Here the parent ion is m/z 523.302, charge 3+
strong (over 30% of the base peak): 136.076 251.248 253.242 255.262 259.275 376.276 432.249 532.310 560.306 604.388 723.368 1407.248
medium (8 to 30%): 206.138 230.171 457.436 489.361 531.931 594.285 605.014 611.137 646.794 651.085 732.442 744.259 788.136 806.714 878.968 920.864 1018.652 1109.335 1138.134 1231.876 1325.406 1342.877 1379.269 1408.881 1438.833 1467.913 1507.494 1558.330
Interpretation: [+229.1629]-AMQYLQDLK[+229.1629] (near certain, 99%)
Modified residues: a TMT 6/10/11-plex tag on the N-terminus and a TMT 6/10/11-plex tag on K9; Molecular formula: C65[13C]8H120N14[15N]2O19S; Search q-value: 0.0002; Protein match: Actin-modulator (MGAL_10B092197A, A0A8B6E885); Protein's organism: Mytilus galloprovincialis; Precursor neutral mass: 1566.884 Da
Assigned peaks: 376.276: y1, 489.361: y2, 604.388: y3, 732.442: y4, 432.249: b2, 560.306: b3, 723.368: b4, 532.310: a3, 136.076: Y immonium, 230.171: cleaved tag

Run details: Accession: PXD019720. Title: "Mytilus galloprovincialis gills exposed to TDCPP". Organism(s): Mytilus galloprovincialis. Conditions of this sample: run type: fraction series; material: gills; mixed conditions: control, solvent control (acetone) and TDCPP 10 µg/L at 7 and 28 days; extract: high pH reversed-phase peptide fraction; fraction: fraction 6. Digested with trypsin. Measurements were performed with LTQ Orbitrap Elite as the instrument.